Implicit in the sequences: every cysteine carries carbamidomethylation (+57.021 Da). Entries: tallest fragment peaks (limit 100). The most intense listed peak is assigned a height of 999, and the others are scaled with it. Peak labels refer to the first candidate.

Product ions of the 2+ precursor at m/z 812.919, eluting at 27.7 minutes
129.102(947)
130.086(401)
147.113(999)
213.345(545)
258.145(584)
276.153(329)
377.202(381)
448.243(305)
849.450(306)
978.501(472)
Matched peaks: y(1)-H2O at 129.10 | y(1)-NH3 at 130.09 | y(1) at 147.11 | y(2)-H2O at 258.15 | y(2) at 276.15 | y(3) at 377.20 | y(4) at 448.24 | b(7) at 849.45 | b(8) at 978.50
Leading candidate: EHRVDVLEAQATEK [high]
Modified residues: none | Elemental formula: C68H113N21O25 | Calculated monoisotopic mass: 1623.8216 Da | Explained intensity: 90% | Stretches of unproven order: E1-L7, A9-Q10

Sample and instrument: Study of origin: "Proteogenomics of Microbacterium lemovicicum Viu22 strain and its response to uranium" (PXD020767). The biological material was derived from Microbacterium sp. LEw-1055. The sample: strain: Viu22. Proteolytic enzyme: trypsin. The experiment used Q Exactive HF as its mass spectrometer.